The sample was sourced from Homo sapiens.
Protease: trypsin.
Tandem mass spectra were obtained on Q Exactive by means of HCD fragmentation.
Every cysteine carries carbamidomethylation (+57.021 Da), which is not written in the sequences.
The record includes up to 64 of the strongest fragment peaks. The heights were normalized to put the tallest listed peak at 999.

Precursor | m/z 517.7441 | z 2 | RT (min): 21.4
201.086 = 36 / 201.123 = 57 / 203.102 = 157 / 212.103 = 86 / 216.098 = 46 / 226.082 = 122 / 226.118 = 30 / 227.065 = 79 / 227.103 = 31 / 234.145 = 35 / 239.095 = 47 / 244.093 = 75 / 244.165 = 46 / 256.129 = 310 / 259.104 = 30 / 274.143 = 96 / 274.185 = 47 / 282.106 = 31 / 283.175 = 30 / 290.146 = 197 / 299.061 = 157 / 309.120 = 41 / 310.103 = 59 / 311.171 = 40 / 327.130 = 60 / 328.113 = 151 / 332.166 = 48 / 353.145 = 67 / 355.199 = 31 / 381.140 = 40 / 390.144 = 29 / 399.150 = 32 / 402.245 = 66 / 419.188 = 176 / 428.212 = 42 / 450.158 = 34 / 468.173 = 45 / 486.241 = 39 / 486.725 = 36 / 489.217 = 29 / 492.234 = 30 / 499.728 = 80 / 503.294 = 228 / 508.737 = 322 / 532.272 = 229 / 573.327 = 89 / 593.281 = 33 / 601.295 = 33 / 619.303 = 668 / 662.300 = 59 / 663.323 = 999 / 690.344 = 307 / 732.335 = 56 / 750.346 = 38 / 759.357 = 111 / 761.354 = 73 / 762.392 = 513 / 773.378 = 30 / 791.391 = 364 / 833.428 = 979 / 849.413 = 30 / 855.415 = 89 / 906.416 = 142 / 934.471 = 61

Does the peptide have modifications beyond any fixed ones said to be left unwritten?
No modifications to list.

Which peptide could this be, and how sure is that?
QDTASLEDR
Confidence in the match: 0.99

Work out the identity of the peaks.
[(216.098, "a2"), (226.082, "b2-H2O"), (227.065, "b2-NH3"), (244.093, "b2"), (290.146, "y2"), (327.130, "b3-H2O"), (328.113, "b3-NH3"), (399.150, "b4-NH3"), (419.188, "y3"), (508.737, "p-H2O++"), (532.272, "y4"), (601.295, "y5-H2O"), (619.303, "y5"), (690.344, "y6"), (773.378, "y7-H2O"), (791.391, "y7"), (906.416, "y8")]
Looks chimeric with: TTAVCTQVR (2+, m/z 518.27): b2 203.102, y2 274.185, y3 402.245, y4 503.294, y5 663.323, y6 762.392, y7 833.428, y8 934.471